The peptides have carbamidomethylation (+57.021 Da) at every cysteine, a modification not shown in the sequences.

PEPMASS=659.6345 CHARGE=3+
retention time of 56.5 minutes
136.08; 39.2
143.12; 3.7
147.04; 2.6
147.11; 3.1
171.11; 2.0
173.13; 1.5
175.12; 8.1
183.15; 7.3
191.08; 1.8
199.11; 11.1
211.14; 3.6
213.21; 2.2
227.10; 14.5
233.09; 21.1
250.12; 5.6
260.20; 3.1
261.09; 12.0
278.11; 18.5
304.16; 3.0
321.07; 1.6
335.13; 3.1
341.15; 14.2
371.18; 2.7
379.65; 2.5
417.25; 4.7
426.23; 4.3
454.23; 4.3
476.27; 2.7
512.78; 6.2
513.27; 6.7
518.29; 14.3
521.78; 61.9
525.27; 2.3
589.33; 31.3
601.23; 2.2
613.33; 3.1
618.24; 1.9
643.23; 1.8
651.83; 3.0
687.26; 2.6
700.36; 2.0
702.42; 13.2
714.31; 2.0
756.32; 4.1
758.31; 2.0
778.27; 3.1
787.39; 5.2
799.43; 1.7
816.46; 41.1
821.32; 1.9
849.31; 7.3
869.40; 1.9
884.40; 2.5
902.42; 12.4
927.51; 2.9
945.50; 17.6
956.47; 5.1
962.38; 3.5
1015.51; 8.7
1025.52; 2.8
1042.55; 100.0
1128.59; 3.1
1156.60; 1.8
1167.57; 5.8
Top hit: PLCCSCALLDSSHSELK (probable)
Chemical formula: C80H133N23O29S3 | Calculated monoisotopic mass: 1975.8802 Da | Explained intensity: 12% | Bonds covered: 13 of 16 | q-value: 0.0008 | From protein: Protein PML (PML, P29590) | Protein positions: 210-226 | Protein's organism: Homo sapiens | Observed mass: 1975.882 Da | Order not fixed by the main ion series: P1-L2, C4-S5, S14-E15
Assignments:
136.08; 39.2 ?
143.12; 3.7 ?
147.04; 2.6 ?
147.11; 3.1 y1
171.11; 2.0 ?
173.13; 1.5 ?
175.12; 8.1 ?
183.15; 7.3 a2
191.08; 1.8 ?
199.11; 11.1 ?
211.14; 3.6 b2
213.21; 2.2 ?
227.10; 14.5 ?
233.09; 21.1 ?
250.12; 5.6 ?
260.20; 3.1 y2
261.09; 12.0 ?
278.11; 18.5 ?
304.16; 3.0 ?
321.07; 1.6 ?
335.13; 3.1 ?
341.15; 14.2 ?
371.18; 2.7 b3
379.65; 2.5 ?
417.25; 4.7 ?
426.23; 4.3 ?
454.23; 4.3 ?
476.27; 2.7 y4
512.78; 6.2 ?
513.27; 6.7 ?
518.29; 14.3 ?
521.78; 61.9 ?
525.27; 2.3 ?
589.33; 31.3 ?
601.23; 2.2 ?
613.33; 3.1 y5
618.24; 1.9 b5
643.23; 1.8 ?
651.83; 3.0 ?
687.26; 2.6 ?
700.36; 2.0 y6
702.42; 13.2 ?
714.31; 2.0 ?
756.32; 4.1 ?
758.31; 2.0 ?
778.27; 3.1 b6
787.39; 5.2 y7
799.43; 1.7 ?
816.46; 41.1 ?
821.32; 1.9 a7
849.31; 7.3 b7
869.40; 1.9 ?
884.40; 2.5 ?
902.42; 12.4 y8
927.51; 2.9 ?
945.50; 17.6 ?
956.47; 5.1 ?
962.38; 3.5 ?
1015.51; 8.7 y9
1025.52; 2.8 ?
1042.55; 100.0 ?
1128.59; 3.1 y10
1156.60; 1.8 ?
1167.57; 5.8 ?

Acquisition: The material is from Homo sapiens. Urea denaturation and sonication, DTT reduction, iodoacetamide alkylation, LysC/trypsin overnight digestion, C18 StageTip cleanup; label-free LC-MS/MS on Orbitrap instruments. Conditions of this sample: time: 3 h; method: label-free. Cleavage enzyme: trypsin. Ion dissociation was performed by HCD.